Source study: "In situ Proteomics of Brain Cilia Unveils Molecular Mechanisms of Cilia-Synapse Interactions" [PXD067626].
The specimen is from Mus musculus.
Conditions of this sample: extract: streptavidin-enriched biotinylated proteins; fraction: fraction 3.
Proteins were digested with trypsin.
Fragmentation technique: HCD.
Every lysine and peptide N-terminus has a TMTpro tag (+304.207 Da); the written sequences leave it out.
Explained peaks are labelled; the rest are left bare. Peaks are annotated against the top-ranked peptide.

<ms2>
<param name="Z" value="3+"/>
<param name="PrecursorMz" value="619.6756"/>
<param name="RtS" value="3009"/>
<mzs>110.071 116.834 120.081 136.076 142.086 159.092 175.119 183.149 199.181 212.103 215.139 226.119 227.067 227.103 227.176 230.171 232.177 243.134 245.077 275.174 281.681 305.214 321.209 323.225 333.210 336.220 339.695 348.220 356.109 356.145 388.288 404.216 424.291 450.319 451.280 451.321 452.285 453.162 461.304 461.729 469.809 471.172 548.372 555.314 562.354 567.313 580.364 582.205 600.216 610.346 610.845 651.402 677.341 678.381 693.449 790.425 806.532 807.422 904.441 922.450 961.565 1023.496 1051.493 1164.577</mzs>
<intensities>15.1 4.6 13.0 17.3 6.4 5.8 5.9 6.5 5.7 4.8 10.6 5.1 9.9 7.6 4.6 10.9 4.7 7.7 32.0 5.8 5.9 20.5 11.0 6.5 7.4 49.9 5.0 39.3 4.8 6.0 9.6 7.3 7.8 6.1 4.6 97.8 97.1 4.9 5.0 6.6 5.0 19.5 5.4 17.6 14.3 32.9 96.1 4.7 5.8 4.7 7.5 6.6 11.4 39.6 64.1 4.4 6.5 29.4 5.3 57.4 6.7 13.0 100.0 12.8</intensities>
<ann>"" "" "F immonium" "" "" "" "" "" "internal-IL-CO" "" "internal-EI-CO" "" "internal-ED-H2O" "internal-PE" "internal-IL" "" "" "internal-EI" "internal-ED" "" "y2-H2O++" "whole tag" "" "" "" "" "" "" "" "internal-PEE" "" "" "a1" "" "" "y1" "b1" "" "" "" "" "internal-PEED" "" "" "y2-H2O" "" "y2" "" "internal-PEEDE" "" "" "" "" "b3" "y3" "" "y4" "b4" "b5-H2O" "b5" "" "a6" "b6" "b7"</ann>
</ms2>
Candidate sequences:
#1 FPEEDEILEK 0.99
Modifications: only the fixed ones
Chemical formula: C72[13C]14H135N13[15N]4O27
Theoretical neutral mass: 1856.0064 Da
From protein: Eukaryotic translation initiation factor 2 subunit 2 (Eif2s2, Q99L45)
Position in protein: 133-142
Organism: Mus musculus